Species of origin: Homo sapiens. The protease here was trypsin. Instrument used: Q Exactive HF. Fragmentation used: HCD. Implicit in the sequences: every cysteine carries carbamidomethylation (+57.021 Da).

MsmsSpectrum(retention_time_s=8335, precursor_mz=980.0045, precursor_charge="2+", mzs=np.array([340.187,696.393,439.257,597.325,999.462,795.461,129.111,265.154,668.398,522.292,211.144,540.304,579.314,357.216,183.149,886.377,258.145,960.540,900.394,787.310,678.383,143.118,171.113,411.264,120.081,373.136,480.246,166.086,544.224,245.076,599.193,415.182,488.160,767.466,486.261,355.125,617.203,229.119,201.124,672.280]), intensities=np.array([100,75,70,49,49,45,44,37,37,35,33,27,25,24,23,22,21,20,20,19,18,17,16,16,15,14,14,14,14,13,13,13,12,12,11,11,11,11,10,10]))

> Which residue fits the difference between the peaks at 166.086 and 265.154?
The difference is 99.068, which corresponds to valine (V), residue mass 99.068.

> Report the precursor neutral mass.
From (m/z − 1.00728) × 2 we get 1957.994 Da.

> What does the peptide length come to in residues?
18 amino acid residues.

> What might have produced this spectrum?
1. GIEDEQDLVPLEVTGVVF (prob. 99%)

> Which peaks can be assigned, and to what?
120.081	Imm-F
143.118	a2
166.086	y1
171.113	b2
258.145	internal-VTG
265.154	y2
340.187	internal-PLE
355.125	internal-DEQ-H2O
357.216	internal-VTGV
373.136	internal-DEQ
415.182	b4
439.257	internal-VPLE
488.160	internal-DEQD
522.292	y5
540.304	internal-PLEVT
544.224	b5
597.325	internal-PLEVTG
672.280	b6
787.310	b7
900.394	b8
960.540	y9
999.462	b9

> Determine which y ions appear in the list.
y1, y2, y5 and y9.

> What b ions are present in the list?
b2, b4, b5, b6, b7, b8 and b9.